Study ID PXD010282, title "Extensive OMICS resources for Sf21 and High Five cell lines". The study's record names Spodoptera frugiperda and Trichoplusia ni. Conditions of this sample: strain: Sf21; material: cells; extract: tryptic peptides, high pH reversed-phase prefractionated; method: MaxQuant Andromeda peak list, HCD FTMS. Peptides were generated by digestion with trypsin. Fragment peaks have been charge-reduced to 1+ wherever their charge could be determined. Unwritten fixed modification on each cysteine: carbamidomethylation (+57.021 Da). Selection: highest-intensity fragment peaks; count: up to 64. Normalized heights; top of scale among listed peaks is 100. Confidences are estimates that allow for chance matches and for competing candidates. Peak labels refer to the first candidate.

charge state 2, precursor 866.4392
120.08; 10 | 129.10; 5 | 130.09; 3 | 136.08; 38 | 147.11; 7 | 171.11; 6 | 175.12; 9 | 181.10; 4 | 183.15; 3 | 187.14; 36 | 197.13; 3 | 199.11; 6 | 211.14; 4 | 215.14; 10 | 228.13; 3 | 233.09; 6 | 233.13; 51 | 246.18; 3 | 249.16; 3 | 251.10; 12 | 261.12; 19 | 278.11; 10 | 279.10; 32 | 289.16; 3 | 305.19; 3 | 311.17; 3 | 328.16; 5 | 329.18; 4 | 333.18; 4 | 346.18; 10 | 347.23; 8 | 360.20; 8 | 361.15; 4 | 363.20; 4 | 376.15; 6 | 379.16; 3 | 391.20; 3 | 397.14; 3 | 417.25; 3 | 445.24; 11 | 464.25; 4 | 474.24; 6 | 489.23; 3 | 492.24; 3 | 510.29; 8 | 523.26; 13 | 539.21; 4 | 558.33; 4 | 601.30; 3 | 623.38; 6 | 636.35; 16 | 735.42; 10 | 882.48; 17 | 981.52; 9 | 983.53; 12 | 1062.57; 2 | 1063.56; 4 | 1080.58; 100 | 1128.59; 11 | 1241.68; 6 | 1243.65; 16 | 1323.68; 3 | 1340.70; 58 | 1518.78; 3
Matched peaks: y9 at 1080.58; y11 at 1340.70; internal PY-CO at 233.13; immonium Y at 136.08; b2 at 279.10; internal PY at 261.12; y7 at 882.48; y5 at 636.35; y10 at 1243.65; y4 at 523.26; a2 at 251.10; y8 at 983.53; internal PTFV at 445.24; internal PTF at 346.18; immonium F at 120.08; y6 at 735.42; y1 at 175.12; y3 at 360.20; internal PT at 199.11; internal PT-CO at 171.11; internal PTF-H2O at 328.16; internal PTFVL at 558.33; y9-NH3 at 1063.56; internal PT-H2O at 181.10; internal IP at 211.14; internal IP-CO at 183.15; b4 at 489.23; y11-NH3 at 1323.68; y2 at 289.16; y9-H2O at 1062.57
Best hit: YDIPYPTFVLYANR (prob. 0.99)
Mods: none
Formula: C84H118N18O22
Calculated mass: 1730.8668 Da
Precursor mass error: -1.7 ppm
Intensity explained: 71%
Bond coverage: 12 of 13
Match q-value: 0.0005
Neutral mass: 1730.864 Da
Stretches of unproven order: Y1-D2